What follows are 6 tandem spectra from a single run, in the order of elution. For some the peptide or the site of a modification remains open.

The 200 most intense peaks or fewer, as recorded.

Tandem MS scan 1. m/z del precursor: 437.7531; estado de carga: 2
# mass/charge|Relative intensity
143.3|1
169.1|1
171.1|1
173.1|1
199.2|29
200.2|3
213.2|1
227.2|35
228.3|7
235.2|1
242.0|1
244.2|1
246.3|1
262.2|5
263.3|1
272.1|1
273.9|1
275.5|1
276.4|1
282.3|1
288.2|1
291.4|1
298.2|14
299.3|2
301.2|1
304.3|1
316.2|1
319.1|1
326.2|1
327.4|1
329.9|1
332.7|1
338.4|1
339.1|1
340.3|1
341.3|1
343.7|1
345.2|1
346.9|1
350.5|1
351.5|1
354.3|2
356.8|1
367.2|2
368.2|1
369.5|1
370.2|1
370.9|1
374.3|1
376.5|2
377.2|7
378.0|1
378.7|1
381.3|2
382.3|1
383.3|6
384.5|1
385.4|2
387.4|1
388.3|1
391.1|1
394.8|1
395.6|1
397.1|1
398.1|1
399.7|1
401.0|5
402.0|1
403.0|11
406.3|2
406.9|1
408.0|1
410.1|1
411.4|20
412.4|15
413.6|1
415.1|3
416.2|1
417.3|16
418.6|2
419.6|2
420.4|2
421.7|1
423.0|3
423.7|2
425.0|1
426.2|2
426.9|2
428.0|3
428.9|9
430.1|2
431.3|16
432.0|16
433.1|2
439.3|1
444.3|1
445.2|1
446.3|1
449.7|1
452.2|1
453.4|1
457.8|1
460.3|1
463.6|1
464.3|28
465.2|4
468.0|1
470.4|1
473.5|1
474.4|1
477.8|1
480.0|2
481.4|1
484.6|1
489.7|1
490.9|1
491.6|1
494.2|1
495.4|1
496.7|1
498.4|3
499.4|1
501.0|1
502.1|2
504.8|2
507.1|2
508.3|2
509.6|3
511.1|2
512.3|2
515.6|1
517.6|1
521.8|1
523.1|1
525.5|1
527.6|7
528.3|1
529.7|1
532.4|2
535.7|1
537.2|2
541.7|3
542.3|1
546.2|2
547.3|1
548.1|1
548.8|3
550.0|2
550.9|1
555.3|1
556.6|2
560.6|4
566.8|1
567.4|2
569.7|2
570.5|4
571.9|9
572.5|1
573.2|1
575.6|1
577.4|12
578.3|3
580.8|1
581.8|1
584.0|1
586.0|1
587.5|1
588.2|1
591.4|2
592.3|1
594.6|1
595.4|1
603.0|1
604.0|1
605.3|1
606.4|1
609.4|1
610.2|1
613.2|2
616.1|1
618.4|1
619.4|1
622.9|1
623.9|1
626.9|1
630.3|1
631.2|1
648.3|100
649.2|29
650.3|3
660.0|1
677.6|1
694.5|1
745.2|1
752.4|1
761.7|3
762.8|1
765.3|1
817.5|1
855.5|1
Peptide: IIAISN[+0.9840]SR - secure, 98%
Peaks accounted for: 199.2 is a2 | 227.2 is b2 | 262.2 is y2 | 298.2 is b3 | 377.2 is y3 | 381.3 is y7 2+ | 383.3 is a4 | 411.4 is b4 | 428.9 is precursor-H2O 2+ | 464.3 is y4 | 465.2 is y4 isotope | 498.4 is b5 | 499.4 is b5 isotope | 577.4 is y5 | 578.3 is y5 isotope | 648.3 is y6 | 649.2 is y6 isotope

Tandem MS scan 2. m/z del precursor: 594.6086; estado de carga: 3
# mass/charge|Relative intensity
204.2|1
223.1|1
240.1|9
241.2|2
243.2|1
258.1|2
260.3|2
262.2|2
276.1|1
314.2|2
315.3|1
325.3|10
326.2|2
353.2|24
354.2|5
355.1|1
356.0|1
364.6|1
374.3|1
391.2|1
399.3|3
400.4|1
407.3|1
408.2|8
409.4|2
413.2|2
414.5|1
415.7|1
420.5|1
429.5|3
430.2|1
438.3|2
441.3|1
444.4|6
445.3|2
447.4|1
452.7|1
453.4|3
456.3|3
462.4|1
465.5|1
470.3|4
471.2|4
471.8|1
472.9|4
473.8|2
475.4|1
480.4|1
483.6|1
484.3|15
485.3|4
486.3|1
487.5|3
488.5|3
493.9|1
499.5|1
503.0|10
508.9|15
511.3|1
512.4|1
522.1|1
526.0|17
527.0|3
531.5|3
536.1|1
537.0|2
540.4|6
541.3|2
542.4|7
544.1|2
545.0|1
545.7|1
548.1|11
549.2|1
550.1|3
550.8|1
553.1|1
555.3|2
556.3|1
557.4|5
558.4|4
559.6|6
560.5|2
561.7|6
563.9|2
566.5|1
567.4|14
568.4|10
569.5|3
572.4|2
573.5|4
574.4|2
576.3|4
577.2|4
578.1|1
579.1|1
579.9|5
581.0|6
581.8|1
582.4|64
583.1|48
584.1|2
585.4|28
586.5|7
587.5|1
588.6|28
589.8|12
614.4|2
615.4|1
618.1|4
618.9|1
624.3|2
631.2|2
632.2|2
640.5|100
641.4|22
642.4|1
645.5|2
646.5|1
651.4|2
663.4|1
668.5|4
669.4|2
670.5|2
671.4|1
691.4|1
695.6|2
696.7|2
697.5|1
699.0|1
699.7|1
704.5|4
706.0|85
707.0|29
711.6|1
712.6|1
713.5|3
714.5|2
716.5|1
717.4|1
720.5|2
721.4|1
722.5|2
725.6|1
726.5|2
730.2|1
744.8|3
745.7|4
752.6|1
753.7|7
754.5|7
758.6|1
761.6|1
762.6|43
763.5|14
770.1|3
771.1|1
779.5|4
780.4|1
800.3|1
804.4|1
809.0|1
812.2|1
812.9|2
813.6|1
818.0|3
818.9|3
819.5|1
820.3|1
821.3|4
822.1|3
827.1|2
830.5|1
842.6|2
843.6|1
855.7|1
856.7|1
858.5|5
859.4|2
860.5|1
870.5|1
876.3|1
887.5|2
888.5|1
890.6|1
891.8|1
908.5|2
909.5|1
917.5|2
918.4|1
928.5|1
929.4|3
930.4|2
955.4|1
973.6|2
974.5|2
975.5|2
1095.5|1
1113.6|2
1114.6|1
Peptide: EQIMTGAYGC[+57.0215]SIAHSR at M+1 - secure, 99%
Peaks accounted for: 240.1 is b2-H2O | 258.1 is b2 | 353.2 is b3-H2O | 399.3 is y3 | 400.4 is y3 isotope | 470.3 is y4 | 484.3 is b4-H2O | 508.9 is y14 3+ | 526.0 is y9 2+ | 583.1 is y5 | 584.1 is y5 isotope | 585.4 is b5-H2O | 586.5 is b5-H2O isotope | 588.6 is precursor-H2O 3+ | 640.5 is y12 2+ | 670.5 is y6 | 706.0 is y13 2+ | 762.6 is y14 2+ | 887.5 is y8 | 888.5 is y8 isotope

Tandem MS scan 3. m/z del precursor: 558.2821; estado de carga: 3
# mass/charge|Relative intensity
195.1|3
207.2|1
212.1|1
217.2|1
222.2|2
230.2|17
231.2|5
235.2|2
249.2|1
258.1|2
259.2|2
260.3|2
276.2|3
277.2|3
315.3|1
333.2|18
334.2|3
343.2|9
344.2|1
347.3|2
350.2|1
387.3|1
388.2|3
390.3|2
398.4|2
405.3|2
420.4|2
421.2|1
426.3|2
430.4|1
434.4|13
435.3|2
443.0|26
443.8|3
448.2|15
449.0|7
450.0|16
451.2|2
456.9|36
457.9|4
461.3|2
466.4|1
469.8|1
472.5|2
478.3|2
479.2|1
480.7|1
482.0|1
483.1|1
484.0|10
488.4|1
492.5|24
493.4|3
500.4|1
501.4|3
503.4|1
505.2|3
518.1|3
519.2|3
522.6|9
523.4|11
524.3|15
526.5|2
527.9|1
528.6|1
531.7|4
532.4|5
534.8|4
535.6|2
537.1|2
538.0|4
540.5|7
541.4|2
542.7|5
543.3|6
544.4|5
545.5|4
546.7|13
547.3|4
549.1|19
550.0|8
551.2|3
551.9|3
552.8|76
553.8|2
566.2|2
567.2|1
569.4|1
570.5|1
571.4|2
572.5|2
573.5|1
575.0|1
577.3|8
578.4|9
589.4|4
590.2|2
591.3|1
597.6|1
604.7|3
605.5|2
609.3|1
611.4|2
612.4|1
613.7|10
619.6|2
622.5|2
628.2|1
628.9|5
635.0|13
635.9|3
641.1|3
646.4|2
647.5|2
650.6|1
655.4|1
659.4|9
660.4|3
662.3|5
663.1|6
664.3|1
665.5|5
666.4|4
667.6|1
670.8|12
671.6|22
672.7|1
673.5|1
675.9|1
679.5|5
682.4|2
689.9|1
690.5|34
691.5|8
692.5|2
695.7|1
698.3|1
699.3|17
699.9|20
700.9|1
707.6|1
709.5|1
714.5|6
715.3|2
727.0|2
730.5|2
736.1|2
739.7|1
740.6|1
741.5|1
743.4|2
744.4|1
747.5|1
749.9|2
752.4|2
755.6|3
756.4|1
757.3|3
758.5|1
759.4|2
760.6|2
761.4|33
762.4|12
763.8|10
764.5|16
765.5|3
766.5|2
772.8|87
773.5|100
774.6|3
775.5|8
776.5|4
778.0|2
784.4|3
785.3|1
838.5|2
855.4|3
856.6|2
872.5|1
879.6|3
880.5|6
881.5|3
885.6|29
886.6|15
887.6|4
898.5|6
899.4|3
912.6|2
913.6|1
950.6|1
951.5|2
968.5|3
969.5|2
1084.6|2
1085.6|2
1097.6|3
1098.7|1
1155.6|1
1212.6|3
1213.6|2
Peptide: KFELAWHALEN[+0.9840]GEK - secure, 99%
Peaks accounted for: 333.2 is y3 | 448.2 is y4 | 450.0 is y8 2+ | 456.9 is b7 2+ | 492.5 is b8 2+ | 549.1 is b9 2+ | 577.3 is y5 | 578.4 is y10 2+ | 589.4 is b5 | 613.7 is b10 2+ | 635.0 is y11 2+ | 670.8 is b11 2+ | 699.3 is y12 2+ or b12 2+ | 761.4 is y7 | 762.4 is y7 isotope | 763.8 is b13 2+ or y13-H2O 2+ | 772.8 is y13 2+ | 775.5 is b6 | 776.5 is b6 isotope | 898.5 is y8 | 899.4 is y8 isotope | 1084.6 is y9

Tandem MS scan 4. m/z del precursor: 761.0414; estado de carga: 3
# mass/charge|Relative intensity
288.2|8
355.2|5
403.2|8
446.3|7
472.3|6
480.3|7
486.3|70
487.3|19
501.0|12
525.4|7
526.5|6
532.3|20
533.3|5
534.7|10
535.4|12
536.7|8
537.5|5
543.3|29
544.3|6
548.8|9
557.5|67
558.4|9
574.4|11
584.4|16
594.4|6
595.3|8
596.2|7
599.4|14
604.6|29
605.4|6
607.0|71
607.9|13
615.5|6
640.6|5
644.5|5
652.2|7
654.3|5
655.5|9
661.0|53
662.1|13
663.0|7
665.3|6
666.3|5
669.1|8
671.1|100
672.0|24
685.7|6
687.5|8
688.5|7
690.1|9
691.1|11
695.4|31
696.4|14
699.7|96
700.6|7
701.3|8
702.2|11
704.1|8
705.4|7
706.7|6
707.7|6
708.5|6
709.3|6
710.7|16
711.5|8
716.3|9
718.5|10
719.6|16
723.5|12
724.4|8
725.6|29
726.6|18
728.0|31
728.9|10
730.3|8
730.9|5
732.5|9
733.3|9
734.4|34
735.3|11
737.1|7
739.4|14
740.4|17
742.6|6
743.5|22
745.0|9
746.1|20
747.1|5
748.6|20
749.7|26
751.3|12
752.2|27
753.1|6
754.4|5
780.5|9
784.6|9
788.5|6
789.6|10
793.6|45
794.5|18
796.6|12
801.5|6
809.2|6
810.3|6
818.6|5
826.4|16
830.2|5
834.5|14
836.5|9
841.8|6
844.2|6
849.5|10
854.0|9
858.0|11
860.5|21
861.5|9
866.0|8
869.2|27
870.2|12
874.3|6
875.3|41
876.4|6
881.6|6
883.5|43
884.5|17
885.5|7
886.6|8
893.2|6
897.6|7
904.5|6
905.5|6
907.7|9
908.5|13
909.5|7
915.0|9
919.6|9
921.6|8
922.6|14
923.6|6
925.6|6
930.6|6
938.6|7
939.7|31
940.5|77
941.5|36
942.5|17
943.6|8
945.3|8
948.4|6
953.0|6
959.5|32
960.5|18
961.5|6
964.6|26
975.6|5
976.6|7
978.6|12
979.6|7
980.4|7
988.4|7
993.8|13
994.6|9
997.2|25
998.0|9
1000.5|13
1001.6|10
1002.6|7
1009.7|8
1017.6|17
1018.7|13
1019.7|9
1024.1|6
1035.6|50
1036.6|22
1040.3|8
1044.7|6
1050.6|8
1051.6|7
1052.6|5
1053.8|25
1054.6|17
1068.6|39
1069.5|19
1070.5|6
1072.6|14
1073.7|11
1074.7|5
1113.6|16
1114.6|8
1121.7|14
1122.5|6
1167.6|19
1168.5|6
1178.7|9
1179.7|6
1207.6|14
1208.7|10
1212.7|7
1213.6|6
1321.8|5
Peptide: RPDDQALFGIVQGGMYEDLR at M+1 - secure, 99%
Peaks accounted for: 288.2 is y2 | 403.2 is y3 | 501.0 is b9 2+ | 532.3 is y4 | 533.3 is y4 isotope | 557.5 is b10 2+ | 584.4 is y10 2+ or a5 | 607.0 is b11 2+ | 671.1 is b12 2+ | 695.4 is y5 | 696.4 is y5 isotope | 699.7 is b13 2+ | 728.0 is b14 2+ | 793.6 is b15 2+ | 796.6 is b7 | 826.4 is y6 | 875.3 is b16 2+ | 883.5 is y7 | 884.5 is y7 isotope | 939.7 is b17 2+ | 940.5 is y8 | 941.5 is y8 isotope | 997.2 is b18 2+ | 1000.5 is b9 | 1001.6 is b9 isotope | 1053.8 is b19 2+ or y19-H2O 2+ | 1068.6 is y9 | 1069.5 is y9 isotope | 1113.6 is b10 | 1114.6 is b10 isotope | 1167.6 is y10 | 1168.5 is y10 isotope | 1212.7 is b11 | 1213.6 is b11 isotope

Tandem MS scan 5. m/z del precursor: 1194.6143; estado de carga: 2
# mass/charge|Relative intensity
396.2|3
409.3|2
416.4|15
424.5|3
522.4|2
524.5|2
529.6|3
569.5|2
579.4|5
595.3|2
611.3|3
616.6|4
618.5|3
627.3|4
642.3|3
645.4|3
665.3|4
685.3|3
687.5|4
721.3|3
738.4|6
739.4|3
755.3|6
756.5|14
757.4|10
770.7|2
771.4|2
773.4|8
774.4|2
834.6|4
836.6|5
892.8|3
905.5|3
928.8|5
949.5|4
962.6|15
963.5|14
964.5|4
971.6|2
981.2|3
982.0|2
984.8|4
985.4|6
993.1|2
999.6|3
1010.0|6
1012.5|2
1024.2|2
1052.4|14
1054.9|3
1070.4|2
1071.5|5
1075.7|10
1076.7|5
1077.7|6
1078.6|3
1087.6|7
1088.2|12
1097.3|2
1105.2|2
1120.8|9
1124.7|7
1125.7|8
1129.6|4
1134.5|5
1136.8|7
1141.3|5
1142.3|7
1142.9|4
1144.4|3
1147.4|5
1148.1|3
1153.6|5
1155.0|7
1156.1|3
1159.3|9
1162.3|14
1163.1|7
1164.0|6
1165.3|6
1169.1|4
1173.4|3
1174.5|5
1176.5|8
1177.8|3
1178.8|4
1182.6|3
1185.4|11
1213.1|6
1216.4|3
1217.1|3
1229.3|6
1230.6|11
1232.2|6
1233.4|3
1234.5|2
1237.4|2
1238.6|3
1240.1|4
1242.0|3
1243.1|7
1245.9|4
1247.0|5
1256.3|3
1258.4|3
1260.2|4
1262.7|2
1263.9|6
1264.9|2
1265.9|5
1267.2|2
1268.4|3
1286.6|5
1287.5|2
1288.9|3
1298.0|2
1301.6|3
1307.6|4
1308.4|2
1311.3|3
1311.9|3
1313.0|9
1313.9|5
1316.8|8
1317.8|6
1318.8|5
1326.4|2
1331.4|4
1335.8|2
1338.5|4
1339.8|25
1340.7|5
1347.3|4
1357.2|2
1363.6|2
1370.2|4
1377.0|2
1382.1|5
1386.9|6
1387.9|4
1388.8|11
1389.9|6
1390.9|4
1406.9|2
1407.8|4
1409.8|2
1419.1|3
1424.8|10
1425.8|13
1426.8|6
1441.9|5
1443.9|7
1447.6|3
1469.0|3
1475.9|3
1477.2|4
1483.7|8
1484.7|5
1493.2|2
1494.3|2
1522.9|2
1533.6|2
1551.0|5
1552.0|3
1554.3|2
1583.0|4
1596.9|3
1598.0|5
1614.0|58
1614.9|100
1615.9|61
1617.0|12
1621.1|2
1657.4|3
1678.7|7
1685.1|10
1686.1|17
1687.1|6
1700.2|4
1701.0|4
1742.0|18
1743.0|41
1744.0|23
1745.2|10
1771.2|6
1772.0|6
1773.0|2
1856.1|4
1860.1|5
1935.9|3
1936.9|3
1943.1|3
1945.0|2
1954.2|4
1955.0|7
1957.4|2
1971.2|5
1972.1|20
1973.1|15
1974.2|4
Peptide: NVAC[+57.0215]SIGAPEAQ[+0.9840]LIQM[+15.9949]ASLALGR at M+1 - favoured, 75%; NVAC[+57.0215]SIGAPEAQLIQ[+0.9840]M[+15.9949]ASLALGR at M+1 - outside chance, 15%
Peaks accounted for (top candidate): 416.4 is y4 | 645.4 is b6 | 687.5 is y7 | 756.5 is b8-NH3 | 773.4 is b8 | 774.4 is b8 isotope | 834.6 is y8 | 962.6 is y9 | 999.6 is b10 | 1052.4 is y20 2+ | 1075.7 is y10 | 1076.7 is y10 isotope | 1182.6 is b12-NH3 | 1185.4 is precursor-H2O 2+ | 1388.8 is y13 | 1389.9 is y13 isotope | 1407.8 is b14-H2O | 1425.8 is b14 | 1426.8 is b14 isotope | 1598.0 is y15-NH3 | 1614.9 is y15 | 1615.9 is y15 isotope | 1686.1 is y16 | 1687.1 is y16 isotope | 1701.0 is b16 | 1743.0 is y17 | 1744.0 is y17 isotope | 1856.1 is y18 | 1943.1 is y19 | 1955.0 is b19-NH3 | 1972.1 is b19 | 1973.1 is b19 isotope

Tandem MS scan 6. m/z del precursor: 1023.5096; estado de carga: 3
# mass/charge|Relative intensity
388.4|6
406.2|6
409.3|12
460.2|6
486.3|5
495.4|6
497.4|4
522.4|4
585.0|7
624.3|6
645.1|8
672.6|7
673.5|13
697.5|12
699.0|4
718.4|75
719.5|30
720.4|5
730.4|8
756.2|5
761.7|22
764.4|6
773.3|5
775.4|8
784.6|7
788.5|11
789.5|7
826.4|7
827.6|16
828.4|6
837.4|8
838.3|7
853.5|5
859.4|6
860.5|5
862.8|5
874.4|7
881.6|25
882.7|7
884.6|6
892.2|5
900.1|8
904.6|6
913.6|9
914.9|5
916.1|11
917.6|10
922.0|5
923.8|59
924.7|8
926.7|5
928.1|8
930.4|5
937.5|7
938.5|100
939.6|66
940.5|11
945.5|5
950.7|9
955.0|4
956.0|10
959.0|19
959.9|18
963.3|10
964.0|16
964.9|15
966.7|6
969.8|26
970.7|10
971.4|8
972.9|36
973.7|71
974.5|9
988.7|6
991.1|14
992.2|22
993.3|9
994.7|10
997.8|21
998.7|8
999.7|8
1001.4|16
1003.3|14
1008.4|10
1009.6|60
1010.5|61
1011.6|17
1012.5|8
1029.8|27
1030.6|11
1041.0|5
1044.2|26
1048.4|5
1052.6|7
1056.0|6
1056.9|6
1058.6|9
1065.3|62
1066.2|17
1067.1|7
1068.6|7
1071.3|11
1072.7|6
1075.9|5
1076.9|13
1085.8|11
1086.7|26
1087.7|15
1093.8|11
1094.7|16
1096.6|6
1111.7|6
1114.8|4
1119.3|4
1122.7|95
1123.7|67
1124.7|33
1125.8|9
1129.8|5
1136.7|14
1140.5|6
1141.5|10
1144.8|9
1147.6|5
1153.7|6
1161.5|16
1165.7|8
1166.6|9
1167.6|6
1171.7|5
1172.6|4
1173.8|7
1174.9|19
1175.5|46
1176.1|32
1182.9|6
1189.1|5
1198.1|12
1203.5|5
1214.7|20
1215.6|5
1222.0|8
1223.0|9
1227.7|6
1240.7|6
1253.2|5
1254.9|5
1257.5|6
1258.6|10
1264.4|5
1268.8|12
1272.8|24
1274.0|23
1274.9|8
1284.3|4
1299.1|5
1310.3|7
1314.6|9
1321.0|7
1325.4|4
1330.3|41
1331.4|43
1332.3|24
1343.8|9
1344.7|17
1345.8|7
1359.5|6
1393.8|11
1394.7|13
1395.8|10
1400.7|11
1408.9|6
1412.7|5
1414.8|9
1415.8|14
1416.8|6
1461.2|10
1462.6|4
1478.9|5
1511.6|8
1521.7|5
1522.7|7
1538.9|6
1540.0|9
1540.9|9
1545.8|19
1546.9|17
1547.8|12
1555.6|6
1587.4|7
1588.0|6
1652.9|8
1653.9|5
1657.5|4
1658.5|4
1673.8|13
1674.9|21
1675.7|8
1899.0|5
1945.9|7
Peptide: EYIGPIDQGIQEAMQN[+0.9840]GVLAGYPVIDFK at M+2 - probable, 90%
Peaks accounted for: 406.2 is b3 | 409.3 is y3 | 522.4 is y4 | 673.5 is b6 | 697.5 is y13 2+ | 718.4 is y6 | 719.5 is y6 isotope | 761.7 is y14 2+ | 788.5 is b7 | 789.5 is b7 isotope | 837.4 is b15 2+ | 881.6 is y7 | 882.7 is y7 isotope | 923.8 is b17 2+ | 938.5 is y8 | 939.6 is y8 isotope | 964.0 is b18-H2O 2+ | 972.9 is b18 2+ | 991.1 is y18 2+ | 1009.6 is y9 | 1029.8 is b19 2+ | 1058.6 is a10 | 1065.3 is b20 2+ | 1068.6 is b10-H2O | 1086.7 is b10 | 1087.7 is b10 isotope | 1093.8 is b21 2+ | 1122.7 is y10 | 1123.7 is y10 isotope | 1175.5 is b22 2+ | 1214.7 is b11 | 1215.6 is b11 isotope | 1331.4 is y25 2+ | 1343.8 is b12 | 1393.8 is y13 | 1414.8 is b13 | 1545.8 is b14 | 1546.9 is b14 isotope | 1652.9 is y15 | 1653.9 is y15 isotope | 1673.8 is b15

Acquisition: The sample originates from Eubacterium limosum. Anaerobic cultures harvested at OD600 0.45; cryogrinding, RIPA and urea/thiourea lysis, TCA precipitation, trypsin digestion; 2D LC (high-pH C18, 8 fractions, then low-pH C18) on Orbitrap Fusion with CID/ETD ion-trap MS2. Recorded for this sample: strain: ATCC 8486; material: cells; medium: defined medium with 50 mM proline betaine; treatment: growth substrate proline betaine. The proteins were cleaved with trypsin. Instrument used: Orbitrap Fusion. Fragments were measured at unit resolution, so match them within 0.5 m/z.